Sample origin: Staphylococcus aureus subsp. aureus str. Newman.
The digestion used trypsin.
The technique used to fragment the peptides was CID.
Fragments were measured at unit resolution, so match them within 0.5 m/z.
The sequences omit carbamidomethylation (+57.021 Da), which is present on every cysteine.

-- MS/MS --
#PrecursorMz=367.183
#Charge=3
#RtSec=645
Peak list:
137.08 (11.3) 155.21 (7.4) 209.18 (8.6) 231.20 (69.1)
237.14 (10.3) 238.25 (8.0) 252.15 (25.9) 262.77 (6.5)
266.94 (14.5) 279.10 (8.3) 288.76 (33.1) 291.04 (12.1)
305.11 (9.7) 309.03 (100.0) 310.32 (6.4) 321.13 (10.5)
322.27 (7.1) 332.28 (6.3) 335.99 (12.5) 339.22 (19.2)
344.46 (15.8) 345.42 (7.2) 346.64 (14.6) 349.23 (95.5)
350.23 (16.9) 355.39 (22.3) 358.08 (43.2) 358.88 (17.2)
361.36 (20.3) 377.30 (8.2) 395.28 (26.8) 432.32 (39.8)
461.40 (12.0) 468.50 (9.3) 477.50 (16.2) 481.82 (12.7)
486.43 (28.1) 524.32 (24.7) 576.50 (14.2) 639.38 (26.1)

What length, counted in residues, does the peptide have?
The peptide is 10 residues long.

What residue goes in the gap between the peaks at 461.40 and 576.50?
The separation is 115.10, consistent with aspartate (D) at residue mass 115.03.

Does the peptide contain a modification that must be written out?
No, none.

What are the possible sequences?
1. HVSAEDGKEK	99%

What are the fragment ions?
* 231.20 = y4(2+)
* 432.32 = y8(2+)
* 288.76 = y5(2+)
* 395.28 = b4
* 639.38 = b6
* 524.32 = b5
* 361.36 = prec-H2O(3+)
* 477.50 = b9(2+)
* 576.50 = y5
* 481.82 = y9(2+)
* 461.40 = y4
* 237.14 = b2
* 209.18 = a2
* 377.30 = b4-H2O
* 262.77 = b5(2+)